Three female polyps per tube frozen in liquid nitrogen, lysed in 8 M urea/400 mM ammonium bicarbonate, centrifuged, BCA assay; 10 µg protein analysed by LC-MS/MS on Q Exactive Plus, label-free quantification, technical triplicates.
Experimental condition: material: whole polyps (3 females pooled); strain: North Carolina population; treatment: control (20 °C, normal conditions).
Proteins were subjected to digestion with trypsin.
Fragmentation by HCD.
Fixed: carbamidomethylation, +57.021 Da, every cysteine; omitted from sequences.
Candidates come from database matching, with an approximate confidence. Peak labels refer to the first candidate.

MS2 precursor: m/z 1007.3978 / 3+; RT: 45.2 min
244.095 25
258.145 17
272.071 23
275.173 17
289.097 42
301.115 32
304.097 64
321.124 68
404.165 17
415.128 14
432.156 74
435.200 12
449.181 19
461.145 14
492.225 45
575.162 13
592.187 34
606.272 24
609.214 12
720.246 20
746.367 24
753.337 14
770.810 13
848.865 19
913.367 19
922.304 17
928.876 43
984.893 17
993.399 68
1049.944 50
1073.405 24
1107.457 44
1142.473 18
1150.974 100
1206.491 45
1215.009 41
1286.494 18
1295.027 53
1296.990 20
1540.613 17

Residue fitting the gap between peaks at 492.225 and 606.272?
With a residue mass of 114.043, asparagine (N) matches the gap of 114.047.

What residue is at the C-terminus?
Lysine, i.e. K.

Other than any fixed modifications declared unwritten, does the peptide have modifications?
No modification to report.

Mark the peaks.
ion	m/z
y(2)	275.17
y(3)	435.20
y(4)	492.23
y(5)	606.27
y(6)	753.34
y(7)	913.37
y(8)	1073.41
y(12)	1540.61
y(12)(2+)	770.81
y(13)(2+)	848.87
y(14)(2+)	928.88
y(15)(2+)	993.40
y(16)(2+)	1049.94
y(17)(2+)	1107.46
y(18)(2+)	1150.97
y(19)(2+)	1215.01
y(20)(2+)	1295.03
b(3)	304.10
b(4)	432.16
b(5)	592.19
b(6)	720.25
b(8)	922.30
y(2)-NH3	258.15
y(15)-NH3(2+)	984.89
y(19)-NH3(2+)	1206.49
y(20)-NH3(2+)	1286.49
b(4)-NH3	415.13
b(5)-NH3	575.16
a(4)	404.17
DQ internal	244.10
QC internal	289.10
GDQ internal	301.12
GDQC internal	461.15

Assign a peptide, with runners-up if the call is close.
MGDQCQSDIECRPNQQCCFNGCQK [near certain]

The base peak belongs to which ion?
At m/z 1150.974 the ion is y(18)(2+), which denotes the last 18 residues (SDIECRPNQQCCFNGCQK), charge 2+.

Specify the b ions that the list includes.
b3, b4, b5, b6 and b8.

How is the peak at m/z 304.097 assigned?
What appears at m/z 304.097 is b(3), namely the first 3 residues (MGD), charge 1+.

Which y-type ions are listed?
y2, y3, y4, y5, y6, y7, y8, y12, y13, y14, y15, y16, y17, y18, y19 and y20.